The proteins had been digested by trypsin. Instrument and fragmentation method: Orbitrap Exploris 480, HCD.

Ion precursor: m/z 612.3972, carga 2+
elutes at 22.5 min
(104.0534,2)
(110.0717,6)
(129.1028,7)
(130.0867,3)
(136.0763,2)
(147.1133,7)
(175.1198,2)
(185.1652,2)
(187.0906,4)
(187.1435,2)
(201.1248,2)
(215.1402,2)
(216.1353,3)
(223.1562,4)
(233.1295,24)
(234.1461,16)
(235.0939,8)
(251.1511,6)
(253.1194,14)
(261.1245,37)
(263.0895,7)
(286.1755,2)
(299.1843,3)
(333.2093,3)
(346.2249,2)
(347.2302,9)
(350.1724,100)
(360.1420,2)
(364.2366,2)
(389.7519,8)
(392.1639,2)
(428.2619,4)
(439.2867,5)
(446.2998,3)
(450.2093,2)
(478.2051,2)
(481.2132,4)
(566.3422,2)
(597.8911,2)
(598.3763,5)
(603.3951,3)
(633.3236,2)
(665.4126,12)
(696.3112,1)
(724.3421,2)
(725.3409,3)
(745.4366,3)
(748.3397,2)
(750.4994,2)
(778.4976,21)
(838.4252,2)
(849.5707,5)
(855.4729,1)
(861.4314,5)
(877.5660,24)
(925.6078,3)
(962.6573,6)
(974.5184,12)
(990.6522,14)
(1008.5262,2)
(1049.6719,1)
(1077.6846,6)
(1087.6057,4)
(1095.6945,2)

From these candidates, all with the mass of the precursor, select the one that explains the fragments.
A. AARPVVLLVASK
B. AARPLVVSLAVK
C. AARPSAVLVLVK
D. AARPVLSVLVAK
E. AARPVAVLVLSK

E, peptide AARPVAVLVLSK. Matched b and y ion counts: 6 for A, 4 for B, 4 for C, 4 for D and 15 for E.

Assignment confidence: 99%
Assigned peaks: y1-H2O at 129.1028 | y1-NH3 at 130.0867 | y1 at 147.1133 | y2-H2O at 216.1353 | y2 at 234.1461 | b3 at 299.1843 | b7²⁺ at 333.2093 | y3 at 347.2302 | b8²⁺ at 389.7519 | b9²⁺ at 439.2867 | y4 at 446.2998 | b6 at 566.3422 | precursor-H2O²⁺ at 603.3951 | b7 at 665.4126 | a8 at 750.4994 | b8 at 778.4976 | a9 at 849.5707 | b9 at 877.5660 | y9 at 925.6078 | a10 at 962.6573 | b10 at 990.6522 | b11 at 1077.6846